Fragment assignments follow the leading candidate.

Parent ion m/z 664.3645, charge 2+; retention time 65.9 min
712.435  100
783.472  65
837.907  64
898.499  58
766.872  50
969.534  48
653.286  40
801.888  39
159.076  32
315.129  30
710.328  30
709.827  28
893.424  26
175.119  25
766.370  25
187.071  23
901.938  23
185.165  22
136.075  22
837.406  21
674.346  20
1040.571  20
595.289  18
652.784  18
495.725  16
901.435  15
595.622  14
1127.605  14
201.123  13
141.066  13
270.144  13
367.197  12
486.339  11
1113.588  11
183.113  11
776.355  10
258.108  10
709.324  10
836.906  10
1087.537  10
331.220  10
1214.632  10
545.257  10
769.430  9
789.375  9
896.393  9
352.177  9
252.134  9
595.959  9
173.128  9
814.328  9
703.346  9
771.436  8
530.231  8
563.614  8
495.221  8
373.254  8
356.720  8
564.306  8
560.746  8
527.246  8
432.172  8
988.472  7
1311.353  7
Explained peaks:
175.119 y1
373.254 y3
486.339 y4
712.435 y6
356.720 y6²⁺
783.472 y7
898.499 y8
969.534 y9
1040.571 y10
1127.605 y11
564.306 y11²⁺
1214.632 y12
201.123 b2
545.257 b6
183.113 b2-H2O
270.144 b3-H2O
527.246 b6-H2O
173.128 a2
258.108 internal AAD
Proposed sequence: LSSAADAPEIVVR (secure)
Modifications: none; Theoretical neutral mass: 1326.7143 Da; Precursor mass error: +0.1 ppm; Protein: Eukaryotic translation initiation factor 3 subunit 7 (CHLRE_05g242300v5, A0A2K3DSI2); Protein positions: 354-366

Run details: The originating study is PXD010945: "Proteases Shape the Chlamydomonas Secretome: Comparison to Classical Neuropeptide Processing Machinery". The sample under study is from Chlamydomonas reinhardtii. Conditions of this sample: material: soluble secretome of mating gametes; extract: SDS-PAGE gel slice, tryptic digest. Digestion was done with trypsin. Instrument of acquisition: Orbitrap Fusion.